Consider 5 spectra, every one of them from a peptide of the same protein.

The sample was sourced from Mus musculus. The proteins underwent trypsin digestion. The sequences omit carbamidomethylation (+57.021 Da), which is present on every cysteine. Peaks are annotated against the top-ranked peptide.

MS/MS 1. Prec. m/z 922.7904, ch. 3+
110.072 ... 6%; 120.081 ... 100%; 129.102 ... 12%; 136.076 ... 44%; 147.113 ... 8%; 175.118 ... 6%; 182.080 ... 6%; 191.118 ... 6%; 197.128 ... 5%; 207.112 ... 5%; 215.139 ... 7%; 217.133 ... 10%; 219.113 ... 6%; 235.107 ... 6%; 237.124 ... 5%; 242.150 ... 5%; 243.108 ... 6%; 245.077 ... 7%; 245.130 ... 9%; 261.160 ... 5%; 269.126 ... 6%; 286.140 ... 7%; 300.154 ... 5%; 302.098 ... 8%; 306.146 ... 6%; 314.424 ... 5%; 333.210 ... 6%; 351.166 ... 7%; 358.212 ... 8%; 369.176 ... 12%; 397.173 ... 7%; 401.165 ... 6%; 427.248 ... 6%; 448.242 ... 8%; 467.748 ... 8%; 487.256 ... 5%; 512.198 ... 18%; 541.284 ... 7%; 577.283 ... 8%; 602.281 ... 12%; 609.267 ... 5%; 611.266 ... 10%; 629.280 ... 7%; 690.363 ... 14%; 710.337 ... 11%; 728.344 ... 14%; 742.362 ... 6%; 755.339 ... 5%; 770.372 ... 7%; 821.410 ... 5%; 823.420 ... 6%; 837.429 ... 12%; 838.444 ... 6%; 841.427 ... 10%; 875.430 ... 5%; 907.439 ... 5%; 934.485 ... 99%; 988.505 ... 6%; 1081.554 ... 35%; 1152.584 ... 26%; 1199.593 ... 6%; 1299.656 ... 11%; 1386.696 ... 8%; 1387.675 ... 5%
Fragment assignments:
m/z 147.113: y1+ +K
m/z 333.210: y3+ +SV
m/z 448.242: y4+ +D
m/z 577.283: y5+ +E
m/z 690.363: y6+ +L
m/z 837.429: y7+ +F
m/z 934.485: y8+ +P
m/z 467.748: y8++
m/z 1081.554: y9+ +F
m/z 541.284: y9++
m/z 1152.584: y10+ +A
m/z 1299.656: y11+ +F
m/z 1386.696: y12+ +S
m/z 245.077: b2+ +ED
m/z 302.098: b3+ +G
m/z 629.280: b6+ +IDV
m/z 728.344: b7+ +V
m/z 841.427: b8+ +I
m/z 988.505: b9+ +F
m/z 129.102: y1-H2O+
m/z 397.173: b4-H2O+
m/z 512.198: b5-H2O+
m/z 611.266: b6-H2O+
m/z 710.337: b7-H2O+
m/z 823.420: b8-H2O+
m/z 1199.593: b12-H2O+
m/z 191.118: int(FA-CO)
m/z 207.112: int(SF-CO)
m/z 217.133: int(FP-CO)
m/z 219.113: int(FA)
m/z 235.107: int(SF)
m/z 245.130: int(FP)
m/z 261.160: int(IF)
m/z 286.140: int(DGI)
m/z 306.146: int(SFA)
m/z 358.212: int(PFL)
m/z 401.165: int(DGID)
m/z 487.256: int(PFLE)
m/z 602.281: int(PFLED)
m/z 120.081: imm F
m/z 136.076: imm Y
Call: EDGIDVVIFATGYSFAFPFLEDSVK (firm)

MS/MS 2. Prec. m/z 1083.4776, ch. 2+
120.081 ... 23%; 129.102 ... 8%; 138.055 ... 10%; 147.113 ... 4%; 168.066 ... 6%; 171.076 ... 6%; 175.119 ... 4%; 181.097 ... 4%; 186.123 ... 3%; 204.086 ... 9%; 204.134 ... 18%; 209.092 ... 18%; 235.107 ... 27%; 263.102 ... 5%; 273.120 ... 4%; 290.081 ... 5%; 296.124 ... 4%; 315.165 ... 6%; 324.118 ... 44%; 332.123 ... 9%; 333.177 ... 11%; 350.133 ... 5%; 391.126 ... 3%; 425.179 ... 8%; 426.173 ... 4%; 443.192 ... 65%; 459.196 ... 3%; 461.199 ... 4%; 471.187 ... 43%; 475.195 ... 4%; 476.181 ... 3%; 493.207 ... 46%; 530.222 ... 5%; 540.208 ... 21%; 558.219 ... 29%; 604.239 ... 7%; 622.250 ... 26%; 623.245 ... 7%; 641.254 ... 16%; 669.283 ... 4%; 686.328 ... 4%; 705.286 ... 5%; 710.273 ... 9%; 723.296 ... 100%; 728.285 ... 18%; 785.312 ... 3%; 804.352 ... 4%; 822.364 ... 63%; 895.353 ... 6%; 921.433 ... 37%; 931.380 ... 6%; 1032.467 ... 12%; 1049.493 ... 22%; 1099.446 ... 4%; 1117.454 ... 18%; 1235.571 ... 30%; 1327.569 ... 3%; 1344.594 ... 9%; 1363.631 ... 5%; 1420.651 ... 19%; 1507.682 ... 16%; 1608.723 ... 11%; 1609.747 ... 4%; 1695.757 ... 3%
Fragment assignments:
m/z 147.113: y1+ +K
m/z 204.134: y2+ +G
m/z 333.177: y3+ +E
m/z 493.207: y4+ +C
m/z 622.250: y5+ +E
m/z 723.296: y6+ +T
m/z 822.364: y7+ +V
m/z 921.433: y8+ +V
m/z 1049.493: y9+ +Q
m/z 1235.571: y10+ +W
m/z 1363.631: y11+ +Q
m/z 1420.651: y12+ +G
m/z 1507.682: y13+ +S
m/z 1608.723: y14+ +T
m/z 1695.757: y15+ +S
m/z 209.092: b2+ +(-17.03)-QP
m/z 324.118: b3+ +D
m/z 471.187: b4+ +F
m/z 558.219: b5+ +S
m/z 931.380: b9+
m/z 1117.454: b10+ +W
m/z 1344.594: b12+ +QV
m/z 129.102: y1-H2O+
m/z 186.123: y2-H2O+
m/z 315.165: y3-H2O+
m/z 475.195: y4-H2O+
m/z 476.181: y4-NH3+
m/z 604.239: y5-H2O+
m/z 705.286: y6-H2O+
m/z 804.352: y7-H2O+
m/z 1032.467: y9-NH3+
m/z 540.208: b5-H2O+
m/z 641.254: b6-H2O+
m/z 728.285: b7-H2O+
m/z 785.312: b8-H2O+
m/z 1099.446: b10-H2O+
m/z 181.097: a2+
m/z 296.124: a3+
m/z 443.192: a4+
m/z 530.222: a5+
m/z 235.107: int(FS)
m/z 263.102: int(DF)
m/z 273.120: int(SGQ)
m/z 290.081: int(EC)
m/z 332.123: int(DFS-H2O)
m/z 350.133: int(DFS)
m/z 391.126: int(TEC)
m/z 459.196: int(SGQW)
m/z 120.081: imm F
Call: (-17.03)-QPDFSTSGQWQVVTECEGK (firm)

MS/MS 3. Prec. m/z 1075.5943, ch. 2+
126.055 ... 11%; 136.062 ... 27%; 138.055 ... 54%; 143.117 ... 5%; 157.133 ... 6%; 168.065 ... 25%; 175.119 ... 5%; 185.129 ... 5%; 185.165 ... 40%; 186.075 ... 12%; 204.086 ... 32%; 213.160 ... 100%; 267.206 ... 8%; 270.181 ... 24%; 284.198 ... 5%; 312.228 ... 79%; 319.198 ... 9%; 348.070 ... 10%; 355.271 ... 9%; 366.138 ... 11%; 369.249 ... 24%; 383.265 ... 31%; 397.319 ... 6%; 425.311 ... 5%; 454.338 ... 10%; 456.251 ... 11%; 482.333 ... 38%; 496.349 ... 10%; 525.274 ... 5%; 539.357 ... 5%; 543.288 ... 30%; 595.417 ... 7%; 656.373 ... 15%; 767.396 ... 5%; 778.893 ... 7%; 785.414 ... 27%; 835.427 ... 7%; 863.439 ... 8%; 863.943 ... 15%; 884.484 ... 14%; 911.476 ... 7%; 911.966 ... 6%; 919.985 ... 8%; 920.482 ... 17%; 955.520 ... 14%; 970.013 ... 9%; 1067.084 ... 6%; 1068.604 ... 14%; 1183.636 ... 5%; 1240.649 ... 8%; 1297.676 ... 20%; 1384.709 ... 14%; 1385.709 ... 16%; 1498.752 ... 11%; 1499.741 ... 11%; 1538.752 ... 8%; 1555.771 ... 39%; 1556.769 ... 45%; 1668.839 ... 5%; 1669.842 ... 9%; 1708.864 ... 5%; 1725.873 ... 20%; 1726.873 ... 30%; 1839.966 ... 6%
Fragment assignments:
m/z 319.198: y3+ +TAK
m/z 456.251: y4+ +H
m/z 543.288: y5+ +S
m/z 656.373: y6+ +I
m/z 785.414: y7+ +E
m/z 884.484: y8+ +V
m/z 955.520: y9+ +A
m/z 1068.604: y10+ +L
m/z 1183.636: y11+ +D
m/z 1240.649: y12+ +G
m/z 1297.676: y13+ +G
m/z 1384.709: y14+ +S
m/z 1498.752: y15+ +N
m/z 1555.771: y16+ +G
m/z 1668.839: y17+ +I
m/z 1725.873: y18+ +G
m/z 863.439: y18++
m/z 919.985: y19++ +I
m/z 213.160: b2+ +VI
m/z 312.228: b3+ +V
m/z 425.311: b4+ +I
m/z 482.333: b5+ +G
m/z 595.417: b6+ +I
m/z 525.274: y5-H2O+
m/z 1538.752: y16-NH3+
m/z 911.476: y19-NH3++
m/z 185.165: a2+
m/z 397.319: a4+
m/z 454.338: a5+
m/z 1067.084: prec-NH3++
m/z 157.133: int(LA-CO)
m/z 185.129: int(LA)
m/z 270.181: int(VIG)
m/z 284.198: int(IGI)
m/z 383.265: int(IVIG)
m/z 863.943: y18++ M+1
m/z 920.482: y19++ M+1
m/z 1385.709: y14+ M+1
m/z 1556.769: y16+ M+1
m/z 1669.842: y17+ M+1
m/z 1726.873: y18+ M+1
Call: VIVIGIGNSGGDLAVEISHTAK (firm)

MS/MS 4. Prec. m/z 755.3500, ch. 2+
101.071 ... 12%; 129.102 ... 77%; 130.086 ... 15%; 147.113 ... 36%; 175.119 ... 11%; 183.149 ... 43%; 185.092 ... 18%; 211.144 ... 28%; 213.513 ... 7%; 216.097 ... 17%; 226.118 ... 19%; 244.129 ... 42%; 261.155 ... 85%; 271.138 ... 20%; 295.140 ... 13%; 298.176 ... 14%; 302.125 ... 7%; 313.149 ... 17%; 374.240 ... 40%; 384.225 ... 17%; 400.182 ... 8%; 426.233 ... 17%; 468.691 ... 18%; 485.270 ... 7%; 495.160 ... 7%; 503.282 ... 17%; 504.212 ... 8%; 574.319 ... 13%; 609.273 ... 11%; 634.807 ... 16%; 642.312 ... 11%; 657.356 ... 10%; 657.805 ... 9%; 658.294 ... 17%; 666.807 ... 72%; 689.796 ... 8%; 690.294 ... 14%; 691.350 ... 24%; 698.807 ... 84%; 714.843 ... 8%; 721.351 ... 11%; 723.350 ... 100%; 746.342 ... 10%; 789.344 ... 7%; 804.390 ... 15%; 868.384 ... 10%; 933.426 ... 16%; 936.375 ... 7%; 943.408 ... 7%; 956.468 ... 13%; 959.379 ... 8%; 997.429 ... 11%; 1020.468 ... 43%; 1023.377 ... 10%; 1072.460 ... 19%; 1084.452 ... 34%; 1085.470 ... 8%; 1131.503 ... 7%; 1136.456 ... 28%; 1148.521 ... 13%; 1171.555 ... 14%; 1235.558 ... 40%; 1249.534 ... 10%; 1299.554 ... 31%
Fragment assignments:
m/z 147.113: y1+ +K
m/z 261.155: y2+ +N
m/z 374.240: y3+ +I
m/z 503.282: y4+ +E
m/z 574.319: y5+ +A
m/z 721.351: y6+ +M(+15.99)
m/z 868.384: y7+ +M(+15.99)
m/z 997.429: y8+ +E
m/z 1084.452: y9+ +S
m/z 1299.554: y11+ +SQ
m/z 698.807: y12++ +P
m/z 211.144: b2+ +LP
m/z 298.176: b3+ +S
m/z 426.233: b4+ +Q
m/z 642.312: b6+ +SE
m/z 789.344: b7+ +M(+15.99)
m/z 936.375: b8+ +M(+15.99)
m/z 1136.456: b10+ +AE
m/z 1249.534: b11+ +I
m/z 129.102: y1-H2O+
m/z 130.086: y1-NH3+
m/z 244.129: y2-NH3+
m/z 485.270: y4-H2O+
m/z 657.356: y6-CH4SO+
m/z 804.390: y7-CH4SO+
m/z 1020.468: y9-CH4SO+
m/z 1148.521: y10-CH4SO+
m/z 1235.558: y11-CH4SO+
m/z 666.807: y12-CH4SO++
m/z 689.796: y12-H2O++
m/z 690.294: y12-NH3++
m/z 1072.460: b10-CH4SO+
m/z 183.149: a2+
m/z 723.350: prec-CH4SO++
m/z 746.342: prec-H2O++
m/z 185.092: int(PS)
m/z 216.097: int(SQ)
m/z 295.140: int(PSQ-H2O)
m/z 313.149: int(PSQ)
m/z 400.182: int(PSQS)
m/z 495.160: int(EM(+15.99)M(+15.99)A)
m/z 101.071: imm Q
Call: LPSQSEM(+15.99)M(+15.99)AEINK (firm)

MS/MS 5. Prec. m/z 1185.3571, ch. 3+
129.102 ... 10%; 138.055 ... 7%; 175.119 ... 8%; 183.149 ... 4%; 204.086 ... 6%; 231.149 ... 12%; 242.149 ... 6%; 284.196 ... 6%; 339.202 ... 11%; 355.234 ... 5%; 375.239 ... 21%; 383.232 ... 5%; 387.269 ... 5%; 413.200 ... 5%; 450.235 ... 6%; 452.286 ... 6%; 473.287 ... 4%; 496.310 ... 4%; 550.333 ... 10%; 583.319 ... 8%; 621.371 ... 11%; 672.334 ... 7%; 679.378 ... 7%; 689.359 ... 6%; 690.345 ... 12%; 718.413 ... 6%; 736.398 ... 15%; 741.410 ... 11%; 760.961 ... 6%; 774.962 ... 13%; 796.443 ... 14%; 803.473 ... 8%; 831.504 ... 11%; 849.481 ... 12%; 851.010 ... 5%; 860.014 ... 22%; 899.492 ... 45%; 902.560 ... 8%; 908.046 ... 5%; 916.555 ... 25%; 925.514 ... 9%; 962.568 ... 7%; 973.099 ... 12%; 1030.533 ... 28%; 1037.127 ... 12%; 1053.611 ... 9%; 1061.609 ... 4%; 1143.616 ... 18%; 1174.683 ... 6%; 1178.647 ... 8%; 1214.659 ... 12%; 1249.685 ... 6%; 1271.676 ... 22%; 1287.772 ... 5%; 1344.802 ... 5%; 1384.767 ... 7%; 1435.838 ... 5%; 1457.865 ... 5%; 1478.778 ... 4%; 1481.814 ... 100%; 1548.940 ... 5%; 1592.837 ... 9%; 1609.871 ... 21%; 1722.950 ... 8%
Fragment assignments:
m/z 175.119: y1+ +R
m/z 473.287: y4+ +LQG
m/z 689.359: y6+ +SE
m/z 899.492: y8+ +PI
m/z 1030.533: y9+ +M
m/z 1143.616: y10+ +I
m/z 1214.659: y11+ +A
m/z 1271.676: y12+ +G
m/z 1384.767: y13+ +L
m/z 1481.814: y14+ +P
m/z 741.410: y14++
m/z 1609.871: y15+ +Q
m/z 1722.950: y16+ +I
m/z 375.239: b3+ +KVF
m/z 925.514: b8+
m/z 1053.611: b9+ +K
m/z 1435.838: b13+
m/z 718.413: b13++
m/z 774.962: b14++ +I
m/z 831.504: b15++ +I
m/z 860.014: b16++ +G
m/z 916.555: b17++ +L
m/z 973.099: b18++ +I
m/z 1037.127: b19++ +Q
m/z 672.334: y6-NH3+
m/z 1592.837: y15-NH3+
m/z 851.010: b16-H2O++
m/z 908.046: b17-NH3++
m/z 242.149: int(IQ)
m/z 284.196: int(IIG)
m/z 339.202: int(IQP)
m/z 355.234: int(LIQ)
m/z 383.232: int(PTLA)
m/z 452.286: int(LIQP)
m/z 496.310: int(PTLAI)
m/z 679.378: int(PPNLEK)
Call: KVFPPNLEKPTLAIIGLIQPLGAIMPISELQGR (firm)

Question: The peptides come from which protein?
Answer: Flavin-containing monooxygenase 5 (Fmo5, P97872).

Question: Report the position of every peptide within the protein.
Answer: QPDFSTSGQWQVVTECEGK (117-135), VIVIGIGNSGGDLAVEISHTAK (188-209), EDGIDVVIFATGYSFAFPFLEDSVK (320-344), KVFPPNLEKPTLAIIGLIQPLGAIMPISELQGR (355-387), LPSQSEMMAEINK (399-411).

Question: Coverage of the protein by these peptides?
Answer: 112 of its 533 residues (21%).